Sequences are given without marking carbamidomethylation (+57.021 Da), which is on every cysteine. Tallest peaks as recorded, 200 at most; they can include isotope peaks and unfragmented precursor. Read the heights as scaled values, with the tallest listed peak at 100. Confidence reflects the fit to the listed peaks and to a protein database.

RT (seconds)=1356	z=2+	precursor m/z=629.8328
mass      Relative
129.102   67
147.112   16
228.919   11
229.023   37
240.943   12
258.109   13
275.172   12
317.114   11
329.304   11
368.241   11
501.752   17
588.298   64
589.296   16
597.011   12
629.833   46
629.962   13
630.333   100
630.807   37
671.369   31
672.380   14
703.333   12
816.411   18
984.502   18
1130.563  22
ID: KSVQIDPSEQK
ID confidence: 99%
Molecular formula: C53H91N15O20
Error: -4.3 ppm
Cleavages seen: 6 of 10
Observed mass: 1257.651 Da
Order not fixed by the main ion series: S2-Q4, P7-E9
What each peak is:
147.112	y1
275.172	y2
588.298	y5
703.333	y6
816.411	y7
1130.563	y10
671.369	b6
984.502	b9
129.102	y1-18
629.833	prec^2
258.109	int(EQ)
589.296	y5 isotope

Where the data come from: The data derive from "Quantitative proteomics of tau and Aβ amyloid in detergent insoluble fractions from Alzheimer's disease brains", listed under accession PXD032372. Sampled organism(s): Homo sapiens. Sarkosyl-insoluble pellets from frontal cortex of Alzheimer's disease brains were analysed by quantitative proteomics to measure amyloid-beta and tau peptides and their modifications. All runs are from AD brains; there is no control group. Sample details: material: frontal cortex; clinical group: Alzheimer's disease. The peptides come from proteins digested with trypsin. For these measurements the instrument was Orbitrap Eclipse and fragmentation was done by HCD.